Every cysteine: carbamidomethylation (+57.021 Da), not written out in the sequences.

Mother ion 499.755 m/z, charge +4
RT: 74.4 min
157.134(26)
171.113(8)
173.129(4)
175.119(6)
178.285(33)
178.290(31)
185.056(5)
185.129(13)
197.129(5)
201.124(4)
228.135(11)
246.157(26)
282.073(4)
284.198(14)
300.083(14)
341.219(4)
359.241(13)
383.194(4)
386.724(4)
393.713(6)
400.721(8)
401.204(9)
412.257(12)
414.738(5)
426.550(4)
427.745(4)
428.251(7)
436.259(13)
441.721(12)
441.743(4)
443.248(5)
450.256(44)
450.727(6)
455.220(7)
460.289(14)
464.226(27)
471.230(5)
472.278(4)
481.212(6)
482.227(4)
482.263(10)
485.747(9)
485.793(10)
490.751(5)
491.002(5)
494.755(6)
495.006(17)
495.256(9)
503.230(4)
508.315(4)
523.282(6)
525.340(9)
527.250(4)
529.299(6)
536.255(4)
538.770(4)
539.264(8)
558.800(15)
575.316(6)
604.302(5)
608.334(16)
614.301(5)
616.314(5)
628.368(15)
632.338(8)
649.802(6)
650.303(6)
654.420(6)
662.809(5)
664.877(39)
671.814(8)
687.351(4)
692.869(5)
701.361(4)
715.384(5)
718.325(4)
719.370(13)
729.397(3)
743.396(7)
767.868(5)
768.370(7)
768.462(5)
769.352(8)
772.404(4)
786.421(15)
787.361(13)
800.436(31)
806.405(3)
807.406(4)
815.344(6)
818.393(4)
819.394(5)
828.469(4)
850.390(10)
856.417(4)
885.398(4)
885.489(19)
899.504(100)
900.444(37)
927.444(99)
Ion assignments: y1 = 175.119; y2 = 246.157; y3 = 359.241; y4 = 460.289; y5 = 575.316; y6 = 632.338; y7 = 719.370; y8 = 806.405; y13^2 = 671.814; b2 = 185.129; b3 = 284.198; b4 = 412.257; b5 = 525.340; b8 = 850.390; y7-H2O = 701.361; y13-H2O^2 = 662.809; b5-NH3 = 508.315; a2 = 157.134; parent-H2O^4 = 495.256
Best match: AIVQLEDGVQISSGDTLAR plus an aluminium ion in place of three protons (+23.958 Da), site not determined (high, 90%)
Taxon: Escherichia coli
Observed mass: 1994.991 Da

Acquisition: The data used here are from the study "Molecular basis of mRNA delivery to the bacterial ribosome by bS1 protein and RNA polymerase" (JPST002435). The sample comes from Escherichia coli. The sample: fraction: peptide SEC fraction 9. enzyme=trypsin. The peptide ions were fragmented by HCD; the mass spectrometer was Orbitrap Fusion Lumos.